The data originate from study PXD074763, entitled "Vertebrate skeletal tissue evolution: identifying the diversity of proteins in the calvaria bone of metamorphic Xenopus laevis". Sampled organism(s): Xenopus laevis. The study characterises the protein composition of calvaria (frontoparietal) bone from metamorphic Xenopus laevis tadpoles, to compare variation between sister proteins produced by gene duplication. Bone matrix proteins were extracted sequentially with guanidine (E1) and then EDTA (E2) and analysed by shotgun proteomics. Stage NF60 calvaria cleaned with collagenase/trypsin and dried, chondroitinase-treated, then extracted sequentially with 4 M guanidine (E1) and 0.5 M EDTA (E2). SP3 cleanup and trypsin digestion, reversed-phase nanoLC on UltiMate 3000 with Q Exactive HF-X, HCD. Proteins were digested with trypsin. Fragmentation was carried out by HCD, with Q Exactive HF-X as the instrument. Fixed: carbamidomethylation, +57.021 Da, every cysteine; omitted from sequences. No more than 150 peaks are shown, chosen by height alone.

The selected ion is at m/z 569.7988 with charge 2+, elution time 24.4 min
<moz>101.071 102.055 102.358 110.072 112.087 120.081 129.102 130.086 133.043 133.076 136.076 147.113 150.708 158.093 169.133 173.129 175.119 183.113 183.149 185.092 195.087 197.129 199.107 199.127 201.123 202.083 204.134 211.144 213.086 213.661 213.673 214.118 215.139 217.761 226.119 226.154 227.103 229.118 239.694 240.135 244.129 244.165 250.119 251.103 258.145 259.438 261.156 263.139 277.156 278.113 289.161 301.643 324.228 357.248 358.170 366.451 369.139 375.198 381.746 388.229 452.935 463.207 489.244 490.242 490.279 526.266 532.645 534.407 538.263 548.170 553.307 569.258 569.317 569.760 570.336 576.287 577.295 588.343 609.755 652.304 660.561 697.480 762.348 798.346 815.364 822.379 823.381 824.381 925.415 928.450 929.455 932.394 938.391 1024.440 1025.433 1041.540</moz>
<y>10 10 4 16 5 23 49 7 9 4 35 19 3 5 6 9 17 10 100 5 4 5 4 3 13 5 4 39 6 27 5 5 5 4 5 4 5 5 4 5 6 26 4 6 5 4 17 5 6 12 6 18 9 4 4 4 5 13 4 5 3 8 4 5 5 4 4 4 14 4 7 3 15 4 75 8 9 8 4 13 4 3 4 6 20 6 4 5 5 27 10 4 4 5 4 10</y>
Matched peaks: 129.10 y1-H2O+, 130.09 y1-NH3+, 136.08 imm. Y, 147.11 y1+, 183.15 a2+, 211.14 b2+, 244.13 y2-NH3+, 261.16 y2+, 324.23 b3+, 358.17 y3-NH3+, 375.20 y3+, 538.26 y4+, 652.30 y5+, 798.35 y6-NH3+, 815.36 y6+, 928.45 y7+, 929.46 y7+ isotope, 1041.54 y8+
Assignment: PILYNYNNK, firm
Modifications: none | Chemical formula: C53H79N13O15 | Calculated mass: 1137.5819 Da | Precursor mass error: +1.0 ppm | Observed mass: 1137.583 Da | Residues the ladder does not order: none